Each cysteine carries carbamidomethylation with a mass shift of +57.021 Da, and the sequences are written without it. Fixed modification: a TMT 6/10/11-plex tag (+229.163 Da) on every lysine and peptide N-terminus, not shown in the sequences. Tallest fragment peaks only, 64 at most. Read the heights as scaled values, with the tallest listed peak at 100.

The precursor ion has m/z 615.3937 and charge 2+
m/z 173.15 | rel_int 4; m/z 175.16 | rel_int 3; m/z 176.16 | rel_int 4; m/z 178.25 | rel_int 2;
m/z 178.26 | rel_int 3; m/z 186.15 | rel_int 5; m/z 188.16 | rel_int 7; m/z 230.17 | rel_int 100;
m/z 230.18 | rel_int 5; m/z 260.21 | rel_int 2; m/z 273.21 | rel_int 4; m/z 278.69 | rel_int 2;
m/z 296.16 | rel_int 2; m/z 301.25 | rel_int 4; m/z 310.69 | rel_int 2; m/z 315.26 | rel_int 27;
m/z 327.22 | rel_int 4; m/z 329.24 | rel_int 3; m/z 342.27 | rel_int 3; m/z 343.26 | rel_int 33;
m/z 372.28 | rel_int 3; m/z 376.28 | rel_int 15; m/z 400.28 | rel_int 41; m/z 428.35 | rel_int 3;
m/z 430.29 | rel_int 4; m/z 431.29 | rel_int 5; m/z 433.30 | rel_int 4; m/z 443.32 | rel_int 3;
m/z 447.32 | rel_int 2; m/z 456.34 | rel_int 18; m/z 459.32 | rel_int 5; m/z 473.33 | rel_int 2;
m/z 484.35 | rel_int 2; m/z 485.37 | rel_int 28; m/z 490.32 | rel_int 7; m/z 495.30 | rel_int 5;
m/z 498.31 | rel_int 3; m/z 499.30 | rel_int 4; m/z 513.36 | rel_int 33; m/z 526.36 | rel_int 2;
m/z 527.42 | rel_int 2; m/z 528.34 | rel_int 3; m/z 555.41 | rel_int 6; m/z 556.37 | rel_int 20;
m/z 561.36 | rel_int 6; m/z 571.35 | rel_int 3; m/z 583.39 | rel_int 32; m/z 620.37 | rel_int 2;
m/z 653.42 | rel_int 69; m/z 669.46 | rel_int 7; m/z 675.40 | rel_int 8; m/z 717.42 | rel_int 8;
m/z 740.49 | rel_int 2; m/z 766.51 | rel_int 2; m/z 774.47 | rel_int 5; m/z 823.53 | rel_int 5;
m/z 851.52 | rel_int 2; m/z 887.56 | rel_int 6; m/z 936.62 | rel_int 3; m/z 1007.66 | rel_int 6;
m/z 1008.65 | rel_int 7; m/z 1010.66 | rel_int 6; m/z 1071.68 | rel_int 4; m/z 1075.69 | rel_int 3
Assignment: LGLPPM(+15.99)K
Estimated confidence: highly likely
Theoretical neutral mass: 1228.7619 Da | Error: +8.9 ppm | Explained intensity: 67% | Bonds covered: 5 of 6 | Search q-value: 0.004 | Organism: Desulfitobacterium hafniense
Peak identities: {"intact tag": 230.17, "a1": 315.26, "b1": 343.26, "a2": 372.28, "y1": 376.28, "b2": 400.28, "y2-CH4SO": 459.32, "a3": 485.37, "b3": 513.36, "y3-CH4SO": 556.37, "precursor-CH4SO 2+": 583.39, "y3": 620.37, "y4-CH4SO": 653.42, "y4": 717.42, "y5-CH4SO": 766.51, "y6-CH4SO": 823.53}

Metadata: Taxon: Desulfitobacterium hafniense DCB-2. Experimental condition: strain: DCB-2; material: cells; extract: OFF-Gel peptide fraction; fraction: 12. The protein sample was treated with trypsin for digestion. Spectra were acquired by HCD fragmentation; the instrument was Orbitrap Fusion Lumos.